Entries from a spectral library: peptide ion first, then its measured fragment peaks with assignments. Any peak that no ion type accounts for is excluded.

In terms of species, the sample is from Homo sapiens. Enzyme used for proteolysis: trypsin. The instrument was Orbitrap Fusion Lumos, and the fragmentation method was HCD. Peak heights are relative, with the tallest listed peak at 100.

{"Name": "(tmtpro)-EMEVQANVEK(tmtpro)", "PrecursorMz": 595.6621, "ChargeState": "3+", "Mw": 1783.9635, "mz_array": [172.108,186.087,186.124,200.103,201.123,211.107,214.118,228.134,229.118,261.090,285.156,305.214,314.146,434.257,451.320,487.784,537.302,562.352,565.297,580.362,666.345,679.431,694.340,765.413,775.398,776.447,793.408,793.472,847.483,864.510,893.470,921.466,975.542,992.503,1089.518,1106.545], "intensity_array": [1,4,5,3,2,1,2,7,1,1,1,5,3,12,36,1,1,10,18,58,6,16,100,5,4,4,47,12,5,7,2,17,1,7,2,6], "ann": ["int. QA-CO","int. AN","int. NV-CO","int. QA","int. EV-CO","int. EV-H2O","int. NV","int. VQ","int. EV","int. ME","int. ANV","intact tag","int. QAN","b1","y1","y6-H2O++","a2","y2-H2O","b2","y2","a3","y3","b3","a4","b4-H2O","y4-NH3","b4","y4","y5-NH3","y5","a5","b5","y6-NH3","b6","b7-NH3","b7"]}
Confidence in the match: 0.99

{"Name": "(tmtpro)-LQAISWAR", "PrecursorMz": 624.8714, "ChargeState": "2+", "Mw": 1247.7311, "mz_array": [158.092,159.092,175.119,229.129,246.156,305.214,313.187,390.304,415.209,418.299,432.236,502.241,519.267,546.358,589.401,615.326,615.867,617.395,632.351,702.483,703.389,730.479,799.500,814.420,817.511,831.446,985.578], "intensity_array": [14,38,100,25,10,28,8,19,12,55,11,11,16,38,6,5,17,72,13,6,24,50,28,5,63,52,12], "ann": ["y1-NH3","Imm-W","y1","y2-NH3","y2","intact tag","int. QAI","a1","y3-NH3","b1","y3","y4-NH3","y4","b2","a3","y5-NH3","precursor-H2O++","b3","y5","a4","y6","b4","b5-H2O","y7-NH3","b5","y7","b6-H2O"]}
Confidence in the match: 0.99